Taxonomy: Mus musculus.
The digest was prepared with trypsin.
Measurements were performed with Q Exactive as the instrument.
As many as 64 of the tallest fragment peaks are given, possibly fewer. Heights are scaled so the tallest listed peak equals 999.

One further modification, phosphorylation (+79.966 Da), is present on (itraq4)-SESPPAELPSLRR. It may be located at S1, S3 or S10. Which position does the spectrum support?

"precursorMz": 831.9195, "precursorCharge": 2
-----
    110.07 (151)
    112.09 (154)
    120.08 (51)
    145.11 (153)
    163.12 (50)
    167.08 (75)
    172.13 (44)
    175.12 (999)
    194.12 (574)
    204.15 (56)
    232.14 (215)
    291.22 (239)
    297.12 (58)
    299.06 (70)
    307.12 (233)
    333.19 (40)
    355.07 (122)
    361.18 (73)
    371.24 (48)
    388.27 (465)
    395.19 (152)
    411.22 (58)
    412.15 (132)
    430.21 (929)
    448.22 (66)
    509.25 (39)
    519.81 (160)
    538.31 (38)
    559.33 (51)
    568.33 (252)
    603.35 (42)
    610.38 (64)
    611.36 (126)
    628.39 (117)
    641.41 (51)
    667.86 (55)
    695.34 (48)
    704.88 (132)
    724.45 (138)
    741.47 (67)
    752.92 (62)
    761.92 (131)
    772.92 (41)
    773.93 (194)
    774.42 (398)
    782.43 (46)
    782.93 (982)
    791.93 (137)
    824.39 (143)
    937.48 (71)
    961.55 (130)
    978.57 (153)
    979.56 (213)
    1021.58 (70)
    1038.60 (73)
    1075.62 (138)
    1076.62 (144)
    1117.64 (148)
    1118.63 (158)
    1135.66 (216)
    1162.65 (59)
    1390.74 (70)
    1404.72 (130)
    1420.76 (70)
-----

The peptide is (itraq4)-SES(ph)PPAELPSLRR, with the modification on S3. A modification at S3 accounts for b1+ at 232.14 and b2+ at 361.18, whereas one at S1 does not. On the basis of y9++ at 519.81, y10++ at 568.33 and y10+ at 1135.66, the site that fits is S3, not S10.

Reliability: 99%
Identified fragments:
112.09	immonium R-NH3
145.11	tag ion
175.12	y1+
204.15	a1+
232.14	b1+
333.19	a2+
361.18	b2+
371.24	y6++
395.19	int PPAE
411.22	int PAEL
430.21	b3-H3PO4+
519.81	y9++
559.33	y10-H2O++
568.33	y10++
610.38	y5-H2O+
611.36	y5-NH3+
628.39	y5+
695.34	b6-H3PO4+
724.45	y6-NH3+
741.47	y6+
782.93	precursor-H3PO4++
824.39	b7-H3PO4+
937.48	b8-H3PO4+
1021.58	y9-NH3+
1038.60	y9+
1117.64	y10-H2O+
1118.63	y10-NH3+
1135.66	y10+
1390.74	b12-H3PO4+